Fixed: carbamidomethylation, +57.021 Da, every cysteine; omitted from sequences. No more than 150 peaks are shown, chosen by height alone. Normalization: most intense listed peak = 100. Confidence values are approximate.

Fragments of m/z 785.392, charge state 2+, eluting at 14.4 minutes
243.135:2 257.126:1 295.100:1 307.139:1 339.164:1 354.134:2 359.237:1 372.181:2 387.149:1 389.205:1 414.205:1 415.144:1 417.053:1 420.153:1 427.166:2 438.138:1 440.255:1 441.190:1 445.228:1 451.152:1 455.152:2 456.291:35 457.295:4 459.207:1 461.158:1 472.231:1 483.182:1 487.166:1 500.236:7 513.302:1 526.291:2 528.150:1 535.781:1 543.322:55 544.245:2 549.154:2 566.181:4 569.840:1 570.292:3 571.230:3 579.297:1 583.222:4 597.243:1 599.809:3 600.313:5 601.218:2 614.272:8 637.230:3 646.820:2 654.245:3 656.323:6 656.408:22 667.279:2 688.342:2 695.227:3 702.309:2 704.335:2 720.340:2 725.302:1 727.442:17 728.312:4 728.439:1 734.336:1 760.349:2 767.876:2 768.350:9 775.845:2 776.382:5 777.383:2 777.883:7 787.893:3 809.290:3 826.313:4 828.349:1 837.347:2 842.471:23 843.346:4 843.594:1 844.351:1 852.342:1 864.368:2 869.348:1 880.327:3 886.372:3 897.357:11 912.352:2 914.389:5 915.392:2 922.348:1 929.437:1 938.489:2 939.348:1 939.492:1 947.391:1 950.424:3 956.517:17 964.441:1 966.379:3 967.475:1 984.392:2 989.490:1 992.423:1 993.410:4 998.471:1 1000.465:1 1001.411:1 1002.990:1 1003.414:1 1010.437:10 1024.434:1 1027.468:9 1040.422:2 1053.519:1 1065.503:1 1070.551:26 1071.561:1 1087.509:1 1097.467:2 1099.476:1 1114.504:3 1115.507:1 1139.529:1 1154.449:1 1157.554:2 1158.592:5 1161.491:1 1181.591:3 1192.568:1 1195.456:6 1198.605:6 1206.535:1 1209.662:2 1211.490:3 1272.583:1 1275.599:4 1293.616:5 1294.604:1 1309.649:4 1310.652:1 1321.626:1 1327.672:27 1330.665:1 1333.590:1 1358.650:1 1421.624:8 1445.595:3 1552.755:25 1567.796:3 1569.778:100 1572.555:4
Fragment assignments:
b2+: 243.135
y3+: 359.237
b3+: 372.181
int(EEQ): 387.149
y4+: 456.291
y4+ iso1: 457.295
b4+: 500.236
y5-NH3+: 526.291
y10++: 535.781
y5+: 543.322
b5-NH3+: 597.243
y11++: 599.809
y11++ iso1: 600.313
b5+: 614.272
y6+: 656.408
y13-NH3++: 720.340
y7+: 727.442
b6+: 728.312
y7+ iso1: 728.439
precursor-H2O++: 776.382
b7-NH3+: 826.313
y8+: 842.471
b7+: 843.346
b7+ iso1: 844.351
b8-NH3+: 897.357
b8+: 914.389
b8+ iso1: 915.392
y9-H2O+: 938.489
y9-H2O+ iso1: 939.492
y9+: 956.517
b9-NH3+: 1010.437
b9+: 1027.468
y10-NH3+: 1053.519
y10+: 1070.551
y10+ iso1: 1071.561
b10-NH3+: 1097.467
b10+: 1114.504
b10+ iso1: 1115.507
y11-NH3+: 1181.591
y11+: 1198.605
y12-H2O+: 1309.649
y12-H2O+ iso1: 1310.652
y12+: 1327.672
precursor+: 1569.778
Possible sequences:
#1 LEEQNNDALSPAIR (0.99)
Modifications: none | Elemental formula: C65H108N20O25 | Monoisotopic mass: 1568.7794 Da | Cleavages seen: 10 of 13 | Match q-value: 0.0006 | Measured neutral mass: 1568.769 Da | Cleavage: one end was not made by the enzyme

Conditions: The peptides result from digestion with trypsin. Spectra were acquired on timsTOF Pro.